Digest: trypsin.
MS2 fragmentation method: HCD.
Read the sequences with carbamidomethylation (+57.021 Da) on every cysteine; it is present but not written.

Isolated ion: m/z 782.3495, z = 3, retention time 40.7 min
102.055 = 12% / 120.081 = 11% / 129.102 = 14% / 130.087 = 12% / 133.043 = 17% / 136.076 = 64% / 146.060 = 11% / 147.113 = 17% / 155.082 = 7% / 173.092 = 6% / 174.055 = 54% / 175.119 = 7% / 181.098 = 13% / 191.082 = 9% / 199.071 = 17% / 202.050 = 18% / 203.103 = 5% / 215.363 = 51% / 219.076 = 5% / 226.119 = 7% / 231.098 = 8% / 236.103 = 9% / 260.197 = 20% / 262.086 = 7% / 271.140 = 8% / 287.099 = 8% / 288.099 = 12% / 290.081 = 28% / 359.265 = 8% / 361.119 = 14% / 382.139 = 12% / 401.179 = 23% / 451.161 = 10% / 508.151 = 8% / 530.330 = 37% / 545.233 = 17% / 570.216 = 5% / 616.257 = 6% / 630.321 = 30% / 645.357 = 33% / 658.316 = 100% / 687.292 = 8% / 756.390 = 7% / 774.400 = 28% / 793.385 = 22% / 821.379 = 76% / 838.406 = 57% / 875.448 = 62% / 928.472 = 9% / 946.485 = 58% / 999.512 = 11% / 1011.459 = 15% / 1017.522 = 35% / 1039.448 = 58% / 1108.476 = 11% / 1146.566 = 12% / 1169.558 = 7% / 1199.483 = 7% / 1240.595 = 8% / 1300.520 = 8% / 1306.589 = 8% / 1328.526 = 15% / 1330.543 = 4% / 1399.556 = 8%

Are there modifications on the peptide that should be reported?
Yes, the peptide carries dioxidation on W8.

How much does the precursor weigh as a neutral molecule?
First m/z − 1.00728, then × 3: 2344.027 Da.

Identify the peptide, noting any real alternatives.
#1 REDSGLYW[Dioxidation]CEAATEDGNVLK	good

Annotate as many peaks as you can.
102.055: Imm-E, 129.102: y1-H2O, 130.087: y1-NH3, 133.043: Imm-C(cam), 136.076: Imm-Y, 147.113: y1, 155.082: internal AT-H2O, 173.092: internal AT, 203.103: internal TE-CO, 231.098: internal TE, 260.197: y2, 262.086: internal CE-CO, 271.140: internal GNV, 287.099: internal DGN, 290.081: internal CE, 359.265: y3, 361.119: internal CEA, 382.139: internal YW[Dioxidation], 401.179: b3, 508.151: internal W[Dioxidation]CE, 530.330: y5, 545.233: b5, 630.321: a6, 645.357: y6, 658.316: b6, 756.390: y7-H2O, 774.400: y7, 793.385: a7, 821.379: b7, 875.448: y8, 928.472: y9-H2O, 946.485: y9, 999.512: y10-H2O, 1011.459: a8, 1017.522: y10, 1039.448: b8, 1146.566: y11, 1199.483: b9, 1300.520: a10, 1306.589: y12, 1328.526: b10, 1399.556: b11